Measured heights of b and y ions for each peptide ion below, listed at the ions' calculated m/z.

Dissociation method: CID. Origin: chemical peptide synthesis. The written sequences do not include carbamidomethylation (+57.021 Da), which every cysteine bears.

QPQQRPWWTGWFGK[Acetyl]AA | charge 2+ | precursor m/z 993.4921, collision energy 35
331.198;6 <y3>
354.177;11 <b3>
388.219;3 <y4>
440.222;3 <y8++>
482.236;3 <b4>
535.287;34 <y5>
604.802;6 <b9++>
626.301;7 <y10++>
633.312;3 <b10++>
638.337;34 <b5>
674.827;12 <y11++>
721.367;17 <y6>
726.352;32 <b11++>
735.390;23 <b6>
752.878;12 <y12++>
778.388;23 <y7>
799.886;22 <b12++>
816.907;25 <y13++>
828.397;96 <b13++>
879.436;81 <y8>
880.936;38 <y14++>
913.450;58 <b14++>
921.469;42 <b7>
929.463;43 <y15++>
948.968;88 <b15++>
1065.515;48 <y9>
1107.548;28 <b8>
1208.596;23 <b9>
1251.595;12 <y10>
1265.617;3 <b10>
1348.647;100 <y11>
1451.697;31 <b11>
1504.748;2 <y12>
1598.765;22 <b12>
1632.807;12 <y13>
1655.787;61 <b13>
1760.866;8 <y14>

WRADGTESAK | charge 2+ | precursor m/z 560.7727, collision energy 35
218.150;9 <y2>
305.182;33 <y3>
343.188;9 <b2>
344.164;4 <b6++>
408.685;3 <b7++>
414.225;4 <b3>
434.225;11 <y4>
452.201;3 <b8++>
467.733;11 <y9++>
487.720;16 <b9++>
529.252;100 <b4>
535.272;8 <y5>
586.273;8 <b5>
592.294;51 <y6>
687.321;9 <b6>
707.321;4 <y7>
778.358;22 <y8>
816.363;59 <b7>
903.396;21 <b8>
974.433;74 <b9>

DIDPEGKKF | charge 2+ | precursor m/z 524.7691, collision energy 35
166.086;4 <y1>
229.118;23 <b2>
294.181;5 <y2>
344.145;31 <b3>
353.200;46 <y6++>
410.714;33 <y7++>
422.276;1 <y3>
441.198;3 <b4>
442.230;6 <b8++>
467.256;29 <y8++>
479.298;10 <y4>
570.241;2 <b5>
608.340;3 <y5>
627.262;3 <b6>
705.393;100 <y6>
755.357;3 <b7>
820.420;27 <y7>
883.452;9 <b8>

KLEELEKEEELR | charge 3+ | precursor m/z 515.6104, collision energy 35
175.119;6 <y1>
242.186;2 <b2>
288.203;48 <y2>
371.229;3 <b3>
402.217;20 <y6++>
417.246;11 <y3>
466.738;3 <y7++>
500.271;10 <b4>
523.280;8 <y8++>
546.288;24 <y4>
564.793;4 <b9++>
587.801;8 <y9++>
613.356;6 <b5>
629.314;12 <b10++>
652.322;33 <y10++>
675.331;35 <y5>
685.856;1 <b11++>
708.864;100 <y11++>
742.398;17 <b6>
803.426;9 <y6>
870.493;5 <b7>
932.468;3 <y7>
1045.552;2 <y8>

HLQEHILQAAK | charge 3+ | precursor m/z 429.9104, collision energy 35
147.113;10 <y1>
218.150;4 <y2>
251.150;18 <b2>
265.668;1 <y5++>
289.187;6 <y3>
322.211;6 <y6++>
323.159;100 <b5++>
379.209;2 <b3>
379.701;42 <b6++>
390.740;15 <y7++>
417.246;16 <y4>
436.243;5 <b7++>
455.261;1 <y8++>
500.272;63 <b8++>
508.251;21 <b4>
519.291;12 <y9++>
530.330;86 <y5>
535.791;92 <b9++>
571.309;25 <b10++>
575.833;47 <y10++>
643.414;48 <y6>
645.310;48 <b5>
758.394;5 <b6>
780.473;2 <y7>
871.478;4 <b7>
909.515;2 <y8>

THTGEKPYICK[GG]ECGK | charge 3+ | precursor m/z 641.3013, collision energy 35
239.114;18 <b2>
340.162;3 <b3>
364.165;3 <y3>
376.190;2 <b7++>
448.192;3 <y6++>
493.208;2 <y4>
504.734;5 <y7++>
526.226;2 <b5>
586.265;1 <y8++>
594.279;2 <b10++>
698.839;5 <y10++>
715.348;1 <b11++>
735.345;4 <y5>
763.361;2 <y11++>
779.870;2 <b12++>
791.871;34 <y12++>
842.395;100 <y13++>
859.885;2 <b13++>
888.396;4 <b14++>
895.376;8 <y6>
1008.460;2 <y7>
1268.576;4 <y9>

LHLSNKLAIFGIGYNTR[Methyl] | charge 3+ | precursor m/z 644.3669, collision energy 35
189.135;1 <y1>
251.150;20 <b2>
283.158;1 <b5++>
284.148;1 <y4++>
290.182;3 <y2>
347.206;3 <b6++>
364.234;10 <b3>
369.201;5 <y6++>
397.711;2 <y7++>
403.748;3 <b7++>
404.225;9 <y3>
439.266;8 <b8++>
451.266;5 <b4>
471.246;17 <y8++>
495.808;30 <b9++>
527.788;4 <y9++>
563.306;2 <y10++>
565.309;5 <b5>
567.289;41 <y4>
569.343;66 <b10++>
597.853;55 <b11++>
619.848;6 <y11++>
624.310;100 <y5>
654.395;18 <b12++>
682.906;43 <b13++>
683.896;6 <y12++>
693.404;3 <b6>
737.394;21 <y6>
740.917;6 <y13++>
764.438;13 <b14++>
784.433;11 <y14++>
794.416;63 <y7>
806.488;6 <b7>
821.459;7 <b15++>
840.975;80 <y15++>
871.983;3 <b16++>
877.525;9 <b8>
909.505;4 <y16++>
941.484;32 <y8>
990.609;16 <b9>
1054.568;5 <y9>
1125.605;3 <y10>
1137.678;2 <b10>
1194.699;2 <b11>

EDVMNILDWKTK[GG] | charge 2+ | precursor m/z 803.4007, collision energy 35
245.077;4 <b2>
261.156;14 <y1>
344.145;15 <b3>
362.203;23 <y2>
452.748;5 <y6++>
475.186;7 <b4>
490.298;45 <y3>
509.290;1 <y7++>
566.311;2 <y8++>
589.229;11 <b5>
622.803;9 <b10++>
631.832;7 <y9++>
673.326;11 <b11++>
676.378;89 <y4>
681.366;14 <y10++>
702.313;29 <b6>
738.879;20 <y11++>
791.405;68 <y5>
815.397;5 <b7>
904.489;100 <y6>
930.424;29 <b8>
1017.573;25 <y7>
1116.503;17 <b9>
1131.616;31 <y8>
1244.598;11 <b10>
1262.656;9 <y9>
1345.646;19 <b11>

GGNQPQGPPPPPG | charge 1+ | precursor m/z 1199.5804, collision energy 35
367.198;15 <y4>
464.250;23 <y5>
561.303;56 <y6>
618.325;12 <y7>
736.337;6 <b8>
833.390;13 <b9>
843.436;100 <y9>
930.443;17 <b10>
971.495;6 <y10>
1027.496;10 <b11>
1085.537;4 <y11>
1124.548;3 <b12>
1142.559;1 <y12>

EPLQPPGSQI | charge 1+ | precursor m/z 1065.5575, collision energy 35
501.267;5 <y5>
598.320;100 <y6>
726.378;3 <y7>
806.404;2 <b8>
839.462;1 <y8>
934.463;4 <b9>

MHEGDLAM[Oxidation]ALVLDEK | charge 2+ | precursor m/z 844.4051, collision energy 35
269.107;40 <b2>
276.155;16 <y2>
391.182;21 <y3>
394.232;1 <y7++>
398.149;24 <b3>
451.181;1 <b8++>
455.171;4 <b4>
467.749;3 <y8++>
486.699;6 <b9++>
503.268;5 <y9++>
504.266;38 <y4>
543.241;3 <b10++>
559.810;3 <y10++>
570.198;25 <b5>
592.776;4 <b11++>
603.335;35 <y5>
617.323;8 <y11++>
645.834;3 <y12++>
649.318;6 <b12++>
683.282;31 <b6>
706.831;6 <b13++>
710.355;3 <y13++>
716.419;24 <y6>
754.319;29 <b7>
771.352;12 <b14++>
778.885;66 <y14++>
787.456;28 <y7>
901.354;18 <b8>
934.491;27 <y8>
972.391;17 <b9>
1005.529;47 <y9>
1085.475;38 <b10>
1118.613;40 <y10>
1184.544;57 <b11>
1233.640;13 <y11>
1290.661;60 <y12>
1297.628;34 <b12>
1412.655;51 <b13>
1419.704;100 <y13>
1541.697;12 <b14>
1556.762;2 <y14>

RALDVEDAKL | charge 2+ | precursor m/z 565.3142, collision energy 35
260.197;10 <y2>
331.234;38 <y3>
341.230;2 <b3>
342.687;1 <b6++>
400.201;2 <b7++>
435.719;1 <b8++>
446.261;8 <y4>
456.257;28 <b4>
499.767;4 <b9++>
555.325;12 <b5>
674.372;18 <y6>
684.367;18 <b6>
799.394;100 <b7>
870.432;95 <b8>
998.527;5 <b9>

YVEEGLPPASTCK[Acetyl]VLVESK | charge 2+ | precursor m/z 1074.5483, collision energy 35
363.187;1 <y3>
462.256;1 <y4>
575.340;2 <y5>
578.246;1 <b5>
674.408;2 <y6>
691.330;16 <b6>
729.387;25 <y13++>
788.383;1 <b7>
878.961;2 <y16++>
943.482;3 <y17++>
956.472;4 <b9>
1001.496;1 <b18++>
1004.544;1 <y8>
1043.504;3 <b10>
1105.592;2 <y9>
1192.624;5 <y10>
1360.714;6 <y12>
1457.767;100 <y13>
1474.688;1 <b13>
1570.851;1 <y14>
1573.757;3 <b14>
1627.872;2 <y15>
1686.841;2 <b15>
1785.909;3 <b16>
1914.952;2 <b17>